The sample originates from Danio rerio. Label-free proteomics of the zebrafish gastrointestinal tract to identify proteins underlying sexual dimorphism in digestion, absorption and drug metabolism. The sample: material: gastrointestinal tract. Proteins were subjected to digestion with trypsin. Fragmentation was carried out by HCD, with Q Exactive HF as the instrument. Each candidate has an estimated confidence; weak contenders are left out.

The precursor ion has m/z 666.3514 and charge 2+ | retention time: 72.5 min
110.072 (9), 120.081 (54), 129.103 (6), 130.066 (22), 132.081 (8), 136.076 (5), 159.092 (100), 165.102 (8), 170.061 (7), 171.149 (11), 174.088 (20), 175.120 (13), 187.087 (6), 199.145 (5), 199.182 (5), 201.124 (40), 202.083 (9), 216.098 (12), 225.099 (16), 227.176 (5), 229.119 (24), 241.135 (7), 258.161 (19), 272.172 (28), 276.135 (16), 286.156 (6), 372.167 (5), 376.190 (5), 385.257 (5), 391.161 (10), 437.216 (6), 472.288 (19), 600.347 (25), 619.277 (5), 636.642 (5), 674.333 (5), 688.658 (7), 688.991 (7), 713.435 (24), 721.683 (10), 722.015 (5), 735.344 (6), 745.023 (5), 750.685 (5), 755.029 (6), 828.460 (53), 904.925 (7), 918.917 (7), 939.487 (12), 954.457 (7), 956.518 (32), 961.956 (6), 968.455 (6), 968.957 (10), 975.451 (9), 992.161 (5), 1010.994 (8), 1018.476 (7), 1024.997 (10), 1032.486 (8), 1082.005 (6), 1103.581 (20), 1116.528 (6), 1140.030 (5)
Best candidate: DLFQDIQSLPR
Assignment confidence: firm, 99%
Runners-up: nothing close
Modified residues: none
Calculated mass: 1330.6881 Da
Precursor error: +0.1 ppm
Intensity explained: 47%
Cleavages seen: 9 of 10
Source protein: EH domain-containing protein 1a isoform X1 (ehd1a, A0AC58H618)
Organism: Danio rerio
Measured neutral mass: 1330.688 Da
Fragment matches:
- 120.081: F immonium
- 175.120: y1
- 201.124: a2
- 216.098: internal QS
- 229.119: b2
- 272.172: y2
- 276.135: internal FQ
- 376.190: b3
- 385.257: y3
- 391.161: internal FQD
- 472.288: y4
- 600.347: y5
- 619.277: b5
- 713.435: y6
- 828.460: y7
- 939.487: y8-17
- 956.518: y8
- 1103.581: y9